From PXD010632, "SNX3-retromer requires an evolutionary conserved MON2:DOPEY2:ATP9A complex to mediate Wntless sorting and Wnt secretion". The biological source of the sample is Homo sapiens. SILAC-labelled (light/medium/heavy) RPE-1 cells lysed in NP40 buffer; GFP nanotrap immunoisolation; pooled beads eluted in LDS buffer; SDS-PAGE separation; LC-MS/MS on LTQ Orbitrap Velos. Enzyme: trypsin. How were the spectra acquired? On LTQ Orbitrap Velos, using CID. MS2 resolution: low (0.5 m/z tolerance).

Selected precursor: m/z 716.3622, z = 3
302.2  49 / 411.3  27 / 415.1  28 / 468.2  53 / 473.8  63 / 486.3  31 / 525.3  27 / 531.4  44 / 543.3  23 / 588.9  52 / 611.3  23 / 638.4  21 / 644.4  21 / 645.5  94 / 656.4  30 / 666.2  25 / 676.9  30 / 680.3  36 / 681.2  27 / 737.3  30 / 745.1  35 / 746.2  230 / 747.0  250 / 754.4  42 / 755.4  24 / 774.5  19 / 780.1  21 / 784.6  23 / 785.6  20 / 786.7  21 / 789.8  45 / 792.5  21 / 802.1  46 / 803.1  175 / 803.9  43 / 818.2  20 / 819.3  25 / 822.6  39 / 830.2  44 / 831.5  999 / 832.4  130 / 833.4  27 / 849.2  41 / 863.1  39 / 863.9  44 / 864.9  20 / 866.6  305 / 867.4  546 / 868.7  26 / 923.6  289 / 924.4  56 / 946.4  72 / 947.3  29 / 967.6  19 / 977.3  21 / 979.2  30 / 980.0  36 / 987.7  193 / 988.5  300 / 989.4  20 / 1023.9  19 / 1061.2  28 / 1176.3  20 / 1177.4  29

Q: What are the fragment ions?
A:
302.2 → b(3)
411.3 → y(3)
415.1 → b(4)
468.2 → b(5)-18
543.3 → b(6)
588.9 → y(10)^2
638.4 → b(7)-18
645.5 → y(11)^2
656.4 → b(7)
746.2 → y(13)^2
803.1 → y(14)^2
831.5 → y(15)^2
867.4 → y(16)^2
923.6 → y(17)^2
946.4 → y(8)
947.3 → y(8) M+1
987.7 → y(18)^2

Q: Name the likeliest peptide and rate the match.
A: TAELAGITTLDDPLGHMPER[Label:13C(6)15N(4)] [99%]

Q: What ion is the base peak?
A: At m/z 831.5: y(15)^2, corresponding to the last 15 residues (GITTLDDPLGHMPER), charge 2+.

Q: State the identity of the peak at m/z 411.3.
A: The signal at m/z 411.3 corresponds to y(3), namely the last 3 residues (PER), charge 1+.

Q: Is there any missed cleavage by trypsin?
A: No missed sites.

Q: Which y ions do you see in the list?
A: y3, y8, y10, y11, y13, y14, y15, y16, y17 and y18.